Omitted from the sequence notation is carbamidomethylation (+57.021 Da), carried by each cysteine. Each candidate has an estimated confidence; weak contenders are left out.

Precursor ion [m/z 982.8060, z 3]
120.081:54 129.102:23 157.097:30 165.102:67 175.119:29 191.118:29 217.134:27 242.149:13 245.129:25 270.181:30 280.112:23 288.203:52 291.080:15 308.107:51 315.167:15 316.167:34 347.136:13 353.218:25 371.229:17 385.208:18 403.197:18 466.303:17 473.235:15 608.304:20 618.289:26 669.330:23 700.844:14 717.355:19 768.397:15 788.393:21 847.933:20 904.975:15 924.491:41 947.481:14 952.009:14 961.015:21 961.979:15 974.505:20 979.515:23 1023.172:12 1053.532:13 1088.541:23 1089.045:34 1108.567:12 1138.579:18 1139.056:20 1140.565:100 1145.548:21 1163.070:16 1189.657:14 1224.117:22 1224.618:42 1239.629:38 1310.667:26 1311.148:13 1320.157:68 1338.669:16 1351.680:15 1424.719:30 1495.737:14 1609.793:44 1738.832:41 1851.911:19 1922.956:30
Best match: FCPFASSQVALENANAVSEGVVHEDLR (99%)
Mass error: -0.5 ppm | Cleavages seen: 16 of 26 | Measured neutral mass: 2945.396 Da | Stretches of unproven order: F1-C2, P3-V9, G20-V21, H23-D25
Peak annotations: y1 175.119; y2 288.203; y5 669.330; y6 768.397; y8 924.491; y9 1053.532; y10 1140.565; y11 1239.629; y12 1310.667; y13 1424.719; y14 1495.737; y15 1609.793; y16 1738.832; y17 1851.911; y18 1922.956; y18++ 961.979; y25++ 1320.157; b2 308.107; y25-H2O++ 1311.148; a2 280.112; int(GV-CO) 129.102; int(GV) 157.097; int(PF-CO) 217.134; int(PF) 245.129; int(SQV) 315.167; int(PFA) 316.167; int(EGVV) 385.208; int(PFAS) 403.197; int(PFASSQ) 618.289; imm. F 120.081

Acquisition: Sample organism: Homo sapiens. The sample: clinical group: histologically normal; time: adult; material: natural killer cells; extract: basic reversed-phase peptide fractionation; method: basic reversed-phase fractionation, LTQ Orbitrap Elite; fraction: 01. MS2 fragmentation method: HCD.